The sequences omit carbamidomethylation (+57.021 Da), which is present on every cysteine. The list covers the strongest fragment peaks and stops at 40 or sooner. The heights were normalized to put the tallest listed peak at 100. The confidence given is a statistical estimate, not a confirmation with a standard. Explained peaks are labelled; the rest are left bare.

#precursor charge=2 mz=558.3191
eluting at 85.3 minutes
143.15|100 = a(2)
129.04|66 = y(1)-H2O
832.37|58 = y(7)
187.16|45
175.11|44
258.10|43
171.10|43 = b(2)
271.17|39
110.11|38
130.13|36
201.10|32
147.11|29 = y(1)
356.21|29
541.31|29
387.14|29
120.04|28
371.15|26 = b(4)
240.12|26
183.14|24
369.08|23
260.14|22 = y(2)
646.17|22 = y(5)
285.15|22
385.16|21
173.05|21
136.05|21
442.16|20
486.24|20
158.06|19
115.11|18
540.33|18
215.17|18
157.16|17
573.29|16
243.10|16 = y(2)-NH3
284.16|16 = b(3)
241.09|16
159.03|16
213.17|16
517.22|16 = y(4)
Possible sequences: {"GLISVEQEIK": 0.99}
Bonds covered: 7 of 9
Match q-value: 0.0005
Protein match: Uncharacterized protein YffS (yffS, P76550)
Species: Escherichia coli
Stretches of unproven order: G1-L2, Q7-E8

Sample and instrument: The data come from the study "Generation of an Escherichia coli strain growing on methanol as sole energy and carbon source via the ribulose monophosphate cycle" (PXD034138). The sample was prepared from Escherichia coli. Recorded for this sample: material: cells. Digestion: trypsin. Note that the instrument was Orbitrap Fusion Lumos. Expect fragment mass errors of up to 0.5 m/z.